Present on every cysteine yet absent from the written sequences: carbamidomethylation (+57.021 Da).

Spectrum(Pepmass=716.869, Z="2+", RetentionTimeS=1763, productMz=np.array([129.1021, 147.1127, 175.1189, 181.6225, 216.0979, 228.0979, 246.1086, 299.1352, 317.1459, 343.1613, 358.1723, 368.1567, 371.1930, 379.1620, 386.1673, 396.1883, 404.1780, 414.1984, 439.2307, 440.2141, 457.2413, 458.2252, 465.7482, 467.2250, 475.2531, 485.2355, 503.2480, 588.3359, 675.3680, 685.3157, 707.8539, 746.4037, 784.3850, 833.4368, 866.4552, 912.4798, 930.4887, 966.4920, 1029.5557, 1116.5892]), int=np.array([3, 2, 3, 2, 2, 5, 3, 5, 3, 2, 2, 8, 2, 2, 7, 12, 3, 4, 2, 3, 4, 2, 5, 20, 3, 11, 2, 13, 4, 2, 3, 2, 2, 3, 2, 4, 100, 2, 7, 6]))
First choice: SGTASVPSASPGTSVK (prob. 0.99)
Modifications: none
Molecular formula: C59H101N17O24
Explained intensity: 73%
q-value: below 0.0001
Protein match: Dynein light intermediate chain (A0A8C2N2Z5)
Location: 398-413
Observed mass: 1431.723 Da
Order not fixed by the main ion series: S1-T3, P11-V15
Ion assignments:
930.49	y10+
588.34	y6+
485.24	b6-H2O+
386.17	b5-H2O+
1029.56	y11+
1116.59	y12+
228.10	b3-H2O+
299.14	b4-H2O+
465.75	y10++
912.48	y10-H2O+
675.37	y7+
129.10	y1-H2O+
833.44	y9+
246.11	b3+
317.15	b4+
404.18	b5+
440.21	internal PSASP
475.25	a6+
503.25	b6+
371.19	internal SVPS
746.40	y8+
147.11	y1+
343.16	internal PSAS

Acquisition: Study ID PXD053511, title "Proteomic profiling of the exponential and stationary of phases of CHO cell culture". Taxon: Cricetulus griseus. Sample details: strain: CHO-K1GS (non-antibody producing); material: cell pellet; medium: CD FortiCHO with 4 mM L-glutamine; treatment: cycloheximide before harvest; dose: 100 µg/ml for 5 min; time: 96 h (exponential phase). Digested with trypsin. Measured on Orbitrap Eclipse (HCD).